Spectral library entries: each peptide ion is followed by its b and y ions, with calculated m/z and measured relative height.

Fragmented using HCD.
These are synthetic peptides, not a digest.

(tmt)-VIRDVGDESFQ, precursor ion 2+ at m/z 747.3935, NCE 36
147.076	569	y1
294.145	210	y2
435.274	50	b6 2+
442.323	90	b2
492.787	999	b7 2+
557.309	290	b8 2+
598.424	40	b3
600.825	390	b9 2+
674.359	160	b10 2+
713.451	80	b4
984.568	210	b7
1113.610	70	b8
1200.642	110	b9
1347.711	40	b10

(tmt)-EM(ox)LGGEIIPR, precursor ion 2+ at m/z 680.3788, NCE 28
175.119	310	y1
272.172	827	y2
359.213	643	b1
385.256	161	y3
498.340	999	y4
506.248	172	b2
619.332	172	b3
676.354	80	b4
684.404	92	y6
733.375	69	b5
741.425	344	y7
854.509	241	y8
862.418	562	b6
975.502	368	b7
1088.586	425	b8

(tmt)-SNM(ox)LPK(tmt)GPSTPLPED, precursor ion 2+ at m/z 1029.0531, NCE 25
317.202	20	b1
360.140	200	y3
431.245	10	b2
570.277	120	y5
578.281	20	b3
601.852	20	b7 2+
671.325	20	y6
691.365	110	b4
693.894	40	b9 2+
744.418	250	b10 2+
849.487	999	b12 2+
855.409	40	y8
898.013	20	b13 2+
912.431	40	y9
962.534	240	b14 2+
1145.675	40	b6
1202.697	20	b7
1366.742	70	y11
1386.781	10	b9
1487.829	50	b10
1697.966	20	b12

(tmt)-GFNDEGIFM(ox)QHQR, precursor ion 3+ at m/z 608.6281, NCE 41
175.119	260	y1
220.622	50	y3 2+
287.192	180	b1
303.178	240	y2
358.169	20	y5 2+
431.703	20	y6 2+
434.260	260	b2
440.236	230	y3
548.303	330	b3
568.295	250	y4
663.330	999	b4
715.330	50	y5
792.373	280	b5
849.394	679	b6
862.399	60	y6
962.478	80	b7
1109.547	20	b8

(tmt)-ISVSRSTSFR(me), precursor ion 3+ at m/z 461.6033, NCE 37
189.135	919	y1
336.203	150	y2
343.254	350	b1
384.212	50	y6 2+
386.748	220	b5 2+
423.235	410	y3
427.728	60	y7 2+
430.286	999	b2
477.262	50	y8 2+
480.787	70	b7 2+
520.778	390	y9 2+
524.283	589	y4
529.355	509	b3
597.838	190	b9 2+
611.315	759	y5
616.387	200	b4
1040.548	20	y9

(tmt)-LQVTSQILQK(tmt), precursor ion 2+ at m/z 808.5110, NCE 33
343.254	999	b1
376.276	879	y1
471.313	669	b2
504.334	380	y2
570.381	330	b3
617.418	370	y3
671.429	170	b4
730.502	190	y4
758.461	140	b5
858.561	60	y5
886.520	240	b6
945.593	220	y6
999.604	140	b7
1046.641	150	y7
1112.688	90	b8
1145.709	80	y8
1273.768	80	y9

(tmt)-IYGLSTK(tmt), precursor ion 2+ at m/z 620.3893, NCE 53
343.254	999	b1
376.276	450	y1
477.323	250	y2
506.318	450	b2
563.339	609	b3
564.355	240	y3
676.423	100	b4
677.440	50	y4
734.461	100	y5
763.455	40	b5
897.524	60	y6

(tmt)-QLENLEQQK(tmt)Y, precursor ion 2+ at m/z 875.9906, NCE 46
358.229	999	b1
471.313	300	b2
539.339	150	y2
600.355	380	b3
667.398	50	y3
697.380	50	y9 2+
714.398	440	b4
795.456	30	y4
827.482	80	b5
956.525	80	b6
1084.584	20	b7

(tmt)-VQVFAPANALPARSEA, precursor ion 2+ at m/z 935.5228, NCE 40
306.130	10	y3
329.239	719	b1
457.297	999	b2
462.231	50	y4
533.268	20	y5
556.366	440	b3
630.321	190	y6
703.434	340	b4
743.405	60	y7
774.471	350	b5
782.962	10	b13 2+
814.442	40	y8
928.485	30	y9
942.561	30	b7
999.522	20	y10
1056.604	40	b8
1096.575	230	y11
1127.641	50	b9
1167.612	110	y12
1240.725	20	b10
1314.680	130	y13
1413.749	80	y14
1541.807	70	y15

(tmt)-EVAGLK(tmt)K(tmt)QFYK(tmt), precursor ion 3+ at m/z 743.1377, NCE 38
359.213	777	b1
376.276	999	y1
458.281	444	b2
528.845	111	b6 2+
529.318	444	b3
539.339	222	y2
586.340	222	b4
686.407	333	y3
699.424	111	b5
707.473	222	b7 2+
764.995	111	y6 2+
771.503	333	b8 2+
814.466	222	y4
845.037	111	b9 2+
850.047	222	y8 2+
885.566	555	y9 2+
926.569	222	b10 2+
935.100	555	y10 2+
1171.724	111	y5

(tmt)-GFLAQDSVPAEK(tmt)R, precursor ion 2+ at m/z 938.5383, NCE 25
175.119	170	y1
434.260	130	b2
508.309	60	y7 2+
532.377	350	y2
547.344	140	b3
618.381	120	b4
829.509	470	y5
861.467	999	b6
948.499	80	b7
1015.610	789	y7
1047.567	350	b8
1130.637	90	y8
1258.695	120	y9
1329.732	110	y10
1344.700	230	b11
1442.816	100	y11
1701.958	100	b12

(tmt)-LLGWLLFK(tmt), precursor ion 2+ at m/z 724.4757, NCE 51
343.254	999	b1
376.276	290	y1
456.338	410	b2
513.360	719	b3
523.344	190	y2
636.428	100	y3
699.439	210	b4
749.512	30	y4
812.523	50	b5

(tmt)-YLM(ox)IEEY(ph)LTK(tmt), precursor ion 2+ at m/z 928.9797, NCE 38
376.276	689	y1
393.234	999	b1
477.323	450	y2
506.318	709	b2
590.407	210	y3
653.353	220	b3
766.437	80	b4
833.437	130	y4
895.480	70	b5
962.480	100	y5
1024.522	60	b6
1091.522	40	y6
1204.606	150	y7
1267.552	40	b7
1380.636	30	b8
1464.726	20	y9

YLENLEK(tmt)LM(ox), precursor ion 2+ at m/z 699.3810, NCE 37
166.053	999	y1
277.155	636	b2
279.137	252	y2
406.197	161	b3
520.240	101	b4
560.316	131	b7 2+
616.858	141	b8 2+
636.395	504	y3
765.438	605	y4
878.522	262	y5
992.565	222	y6
1119.625	141	b7
1121.607	232	y7